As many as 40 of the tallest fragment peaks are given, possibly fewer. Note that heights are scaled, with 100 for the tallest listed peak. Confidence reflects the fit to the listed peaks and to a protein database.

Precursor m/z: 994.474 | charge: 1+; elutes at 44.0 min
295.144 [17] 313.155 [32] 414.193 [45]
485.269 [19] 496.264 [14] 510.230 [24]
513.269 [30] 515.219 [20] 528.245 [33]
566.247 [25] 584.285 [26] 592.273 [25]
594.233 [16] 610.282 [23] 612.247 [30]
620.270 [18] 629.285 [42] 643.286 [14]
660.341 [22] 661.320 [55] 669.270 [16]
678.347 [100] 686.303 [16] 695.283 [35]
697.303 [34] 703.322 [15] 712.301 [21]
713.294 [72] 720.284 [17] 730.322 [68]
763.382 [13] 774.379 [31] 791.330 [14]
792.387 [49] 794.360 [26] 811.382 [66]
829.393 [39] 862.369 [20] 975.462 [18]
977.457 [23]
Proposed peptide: AMNPTNTVF (99%)
Modified residues: none; Chemical formula: C43H67N11O14S; Theoretical neutral mass: 993.4590 Da; Share of listed intensity explained: 62%; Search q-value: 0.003; Source protein: Heat shock cognate 71 kDa protein (HSPA8, P11142); Position in protein: 60-68; Taxon: Homo sapiens
Peak labels: 678.347 is y6; 713.294 is b7-NH3; 730.322 is b7; 811.382 is b8-H2O; 661.320 is y6-NH3; 792.387 is y7; 414.193 is b4; 629.285 is b6; 829.393 is b8; 313.155 is int(NPT); 774.379 is y7-H2O; 612.247 is b6-NH3; 513.269 is int(PTNTV); 977.457 is precursor-NH3; 660.341 is y6-H2O; 712.301 is b7-H2O; 515.219 is b5; 295.144 is int(NPT-H2O)

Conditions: Organism(s): Homo sapiens. Conditions of this sample: material: pancreatic islets; clinical group: non-diabetic donor; treatment: none (untreated); extract: HLA class I-bound peptides (W6/32 immunoprecipitation). Enzyme: none (no digestion step). Instrument for these spectra: timsTOF SCP.